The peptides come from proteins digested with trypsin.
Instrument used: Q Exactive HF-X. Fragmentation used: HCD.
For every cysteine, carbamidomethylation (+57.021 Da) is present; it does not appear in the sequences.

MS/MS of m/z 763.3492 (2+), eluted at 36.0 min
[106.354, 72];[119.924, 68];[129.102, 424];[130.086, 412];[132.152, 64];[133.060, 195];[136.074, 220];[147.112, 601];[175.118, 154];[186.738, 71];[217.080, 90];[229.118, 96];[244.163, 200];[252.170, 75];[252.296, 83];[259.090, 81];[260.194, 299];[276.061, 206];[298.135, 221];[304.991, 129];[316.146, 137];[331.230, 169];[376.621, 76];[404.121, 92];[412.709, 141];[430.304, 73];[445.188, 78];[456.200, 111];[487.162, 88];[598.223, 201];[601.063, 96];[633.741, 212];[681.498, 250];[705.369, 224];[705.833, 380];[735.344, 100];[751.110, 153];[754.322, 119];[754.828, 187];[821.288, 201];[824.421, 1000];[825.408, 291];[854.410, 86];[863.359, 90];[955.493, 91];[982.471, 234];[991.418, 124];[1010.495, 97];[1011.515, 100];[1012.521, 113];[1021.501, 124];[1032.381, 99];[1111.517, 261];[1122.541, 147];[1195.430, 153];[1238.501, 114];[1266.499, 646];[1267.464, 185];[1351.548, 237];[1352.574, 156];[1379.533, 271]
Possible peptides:
  DCQTCRPGGYAIK (99%)
Modifications: only the fixed ones | Backbone bonds with an ion: 9 of 12 | Measured neutral mass: 1524.684 Da | Cleavage: one end was not made by the enzyme
Annotated peaks: 129.102 is y1-H2O, 130.086 is y1-NH3, 136.074 is imm. Y, 147.112 is y1, 260.194 is y2, 276.061 is b2, 331.230 is y3, 404.121 is b3, 487.162 is b4-H2O, 598.223 is b10++, 633.741 is b11++, 705.833 is y12++, 754.322 is precursor-H2O++, 754.828 is precursor-NH3++, 821.288 is b6, 1021.501 is y9, 1032.381 is b9, 1122.541 is y10, 1195.430 is b10, 1266.499 is b11